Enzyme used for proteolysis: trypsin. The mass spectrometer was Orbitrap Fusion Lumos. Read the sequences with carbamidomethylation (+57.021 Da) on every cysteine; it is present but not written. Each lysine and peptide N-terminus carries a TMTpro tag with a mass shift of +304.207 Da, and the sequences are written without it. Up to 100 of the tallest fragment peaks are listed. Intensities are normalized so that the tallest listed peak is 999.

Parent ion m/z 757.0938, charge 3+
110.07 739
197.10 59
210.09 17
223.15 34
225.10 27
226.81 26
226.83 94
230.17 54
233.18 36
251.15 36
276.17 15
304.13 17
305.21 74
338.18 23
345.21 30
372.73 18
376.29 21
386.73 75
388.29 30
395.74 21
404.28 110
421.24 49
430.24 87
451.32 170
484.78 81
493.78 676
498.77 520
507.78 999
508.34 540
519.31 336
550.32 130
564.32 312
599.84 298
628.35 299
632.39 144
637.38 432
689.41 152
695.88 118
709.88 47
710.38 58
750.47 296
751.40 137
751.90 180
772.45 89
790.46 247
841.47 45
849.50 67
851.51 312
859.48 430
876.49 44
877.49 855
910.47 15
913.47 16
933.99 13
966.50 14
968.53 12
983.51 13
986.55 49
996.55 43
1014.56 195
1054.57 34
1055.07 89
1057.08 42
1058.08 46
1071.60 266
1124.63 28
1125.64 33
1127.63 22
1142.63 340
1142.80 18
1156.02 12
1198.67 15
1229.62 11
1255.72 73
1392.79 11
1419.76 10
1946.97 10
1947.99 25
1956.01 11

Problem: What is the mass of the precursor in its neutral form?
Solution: A neutral mass of 2268.260 Da follows from (m/z − 1.00728) × 3.

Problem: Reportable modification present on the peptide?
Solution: No, none.

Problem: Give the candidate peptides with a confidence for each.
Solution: VDIGTSHIAGYTLEGK
Estimated confidence: 0.99

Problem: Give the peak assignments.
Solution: immonium H 110.07, internal-SH-CO 197.10, internal-HI-CO 223.15, internal-SH 225.10, internal-HI 251.15, cleaved tag 305.21, internal-SHI 338.18, a1 376.29, b1 404.28, y1 451.32, b7-H2O(2+) 498.77, b7(2+) 507.78, y2 508.34, b2 519.31, b8(2+) 564.32, b9(2+) 599.84, b10(2+) 628.35, b3 632.39, y3 637.38, b4 689.41, b11(2+) 709.88, b11(2+) isotope 710.38, y4 750.47, b12-H2O(2+) 751.40, b12-H2O(2+) isotope 751.90, b5-H2O 772.45, b5 790.46, a6 849.50, y5 851.51, b6-H2O 859.48, b6 877.49, b7-H2O 996.55, y7-NH3 1054.57, y7 1071.60, y8-H2O 1124.63, y8-H2O isotope 1125.64, b8 1127.63, y8 1142.63, b9 1198.67, y10 1392.79

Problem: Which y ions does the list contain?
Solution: y1, y2, y3, y4, y5, y7, y8 and y10.

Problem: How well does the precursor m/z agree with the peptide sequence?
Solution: Since the calculated m/z is 757.0943, the error works out to -0.7 ppm.

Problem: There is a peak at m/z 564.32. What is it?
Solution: m/z 564.32: b8(2+), the first 8 residues (VDIGTSHI), charge 2+.

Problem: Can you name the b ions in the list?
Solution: b1, b2, b3, b4, b5, b6, b7, b8, b9, b10 and b11.